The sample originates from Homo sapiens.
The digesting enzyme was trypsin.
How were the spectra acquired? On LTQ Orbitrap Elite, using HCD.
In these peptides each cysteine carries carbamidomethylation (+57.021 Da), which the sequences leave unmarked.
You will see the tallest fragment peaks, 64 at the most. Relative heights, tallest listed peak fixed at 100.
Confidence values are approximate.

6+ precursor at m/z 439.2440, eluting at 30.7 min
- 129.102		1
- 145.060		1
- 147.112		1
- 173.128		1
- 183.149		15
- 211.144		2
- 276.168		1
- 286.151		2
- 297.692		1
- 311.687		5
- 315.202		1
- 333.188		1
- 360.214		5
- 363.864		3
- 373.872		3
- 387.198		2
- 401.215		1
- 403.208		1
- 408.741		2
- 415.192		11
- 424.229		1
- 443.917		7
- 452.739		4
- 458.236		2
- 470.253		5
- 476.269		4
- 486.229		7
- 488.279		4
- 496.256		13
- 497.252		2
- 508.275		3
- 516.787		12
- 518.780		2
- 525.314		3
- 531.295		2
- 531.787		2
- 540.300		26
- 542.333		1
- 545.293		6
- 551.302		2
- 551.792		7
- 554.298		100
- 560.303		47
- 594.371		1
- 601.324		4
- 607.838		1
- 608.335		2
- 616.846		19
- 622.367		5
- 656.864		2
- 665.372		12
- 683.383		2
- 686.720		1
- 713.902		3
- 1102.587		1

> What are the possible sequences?
REEAPSLRPAPPPISGGGYRARPAK
Confidence: 99%
Other possibilities: none in contention

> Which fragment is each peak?
* 129.102 = y1-H2O
* 145.060 = int(SG)
* 147.112 = y1
* 183.149 = int(PI-CO)
* 211.144 = int(PI)
* 286.151 = b2
* 315.202 = y3
* 373.872 = y11+++
* 387.198 = a3
* 415.192 = b3
* 443.917 = y13+++
* 458.236 = a4
* 470.253 = b8++
* 476.269 = y14+++
* 486.229 = b4
* 488.279 = y9++
* 508.275 = y10-NH3++
* 516.787 = y10++
* 518.780 = b9++
* 525.314 = y5-NH3
* 545.293 = b10-H2O++
* 551.302 = y11-H2O++
* 551.792 = y11-NH3++
* 554.298 = b10++
* 560.303 = y11++
* 607.838 = y12-H2O++
* 608.335 = y12-NH3++
* 616.846 = y12++
* 622.367 = int(PSLRPA)
* 656.864 = y13-NH3++
* 665.372 = y13++
* 683.383 = y20+++
* 713.902 = y14++